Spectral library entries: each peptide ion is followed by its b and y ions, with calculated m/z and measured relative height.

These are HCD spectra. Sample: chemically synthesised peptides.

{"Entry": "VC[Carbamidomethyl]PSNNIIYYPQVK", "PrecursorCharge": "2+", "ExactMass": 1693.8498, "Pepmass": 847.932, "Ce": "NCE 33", "mz": [147.113, 246.181, 260.106, 374.240, 471.293, 634.356, 718.383, 797.419, 910.503, 1023.587, 1137.630, 1251.673, 1338.705, 1435.758], "intensity": [5, 10, 30, 3, 100, 32, 12, 36, 45, 10, 6, 5, 6, 20], "ann": ["y1", "y2", "b2", "y3", "y4", "y5", "y12^2", "y6", "y7", "y8", "y9", "y10", "y11", "y12"]}

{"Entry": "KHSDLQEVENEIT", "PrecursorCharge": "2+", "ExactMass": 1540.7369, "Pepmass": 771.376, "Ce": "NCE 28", "mz": [120.066, 233.150, 266.161, 353.193, 419.706, 468.220, 469.241, 533.762, 581.304, 590.783, 655.305, 709.363, 711.847, 838.405, 937.474, 1066.516, 1180.559, 1309.602], "intensity": [4, 11, 6, 1, 4, 5, 5, 11, 5, 26, 100, 8, 20, 11, 18, 13, 5, 16], "ann": ["y1", "y2", "b2", "b3", "b7^2", "b4", "b8^2", "b9^2", "b5", "b10^2", "b11^2", "b6", "b12^2", "b7", "b8", "b9", "b10", "b11"]}

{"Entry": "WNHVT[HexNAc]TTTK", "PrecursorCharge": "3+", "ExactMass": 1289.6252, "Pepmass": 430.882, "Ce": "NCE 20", "mz": [147.113, 248.160, 301.130, 349.208, 438.188, 450.256, 537.257, 552.780, 754.383], "intensity": [27, 22, 100, 14, 77, 20, 51, 39, 13], "ann": ["y1", "y2", "b2", "y3", "b3", "y4", "b4", "y8^2", "y5"]}

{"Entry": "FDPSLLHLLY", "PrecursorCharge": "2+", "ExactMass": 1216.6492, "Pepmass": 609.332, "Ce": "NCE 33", "mz": [182.081, 263.103, 295.165, 405.711, 408.249, 462.253, 478.284, 545.308, 560.271, 658.392, 673.356, 771.476, 810.414, 858.508, 923.499, 955.561, 1036.583, 1070.588], "intensity": [38, 56, 26, 2, 2, 2, 100, 29, 2, 10, 4, 9, 5, 27, 7, 55, 3, 4], "ann": ["y1", "b2", "y2", "b7^2", "y3", "b8^2", "y8^2", "y4", "b5", "y5", "b6", "y6", "b7", "y7", "b8", "y8", "b9", "y9"]}

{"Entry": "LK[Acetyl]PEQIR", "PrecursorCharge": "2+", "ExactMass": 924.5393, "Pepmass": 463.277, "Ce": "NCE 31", "mz": [175.119, 284.197, 321.682, 406.735, 416.262, 545.304, 642.357, 812.462], "intensity": [3, 12, 8, 4, 5, 3, 100, 1], "ann": ["y1", "b2", "y5^2", "y6^2", "y3", "y4", "y5", "y6"]}

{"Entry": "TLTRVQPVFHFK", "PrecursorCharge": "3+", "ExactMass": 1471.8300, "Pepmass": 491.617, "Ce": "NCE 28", "mz": [147.113, 215.139, 294.181, 350.211, 387.719, 398.737, 431.240, 472.288, 571.356, 578.309, 629.856, 677.377, 686.398, 699.415, 774.430], "intensity": [2, 10, 6, 4, 8, 3, 4, 2, 3, 11, 100, 3, 15, 10, 19], "ann": ["y1", "b2", "y2", "b6^2", "y6^2", "b7^2", "y3", "b4", "b5", "y4", "y10^2", "y5", "y11^2", "b6", "y6"]}

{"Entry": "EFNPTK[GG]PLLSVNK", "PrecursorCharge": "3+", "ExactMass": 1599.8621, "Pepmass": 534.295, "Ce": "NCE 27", "mz": [147.113, 261.156, 277.118, 280.674, 360.224, 385.742, 391.161, 416.203, 447.256, 506.811, 557.335, 560.340, 589.262, 605.861, 662.883, 673.424, 736.417, 770.477, 831.400, 1012.615], "intensity": [4, 10, 10, 2, 5, 35, 9, 1, 28, 14, 5, 34, 3, 62, 15, 12, 1, 100, 2, 2], "ann": ["y1", "y2", "b2", "y5^2", "y3", "y7^2", "b3", "b6^2", "y4", "y8^2", "y9^2", "y5", "b5", "y10^2", "y11^2", "y6", "y12^2", "y7", "b6", "y8"]}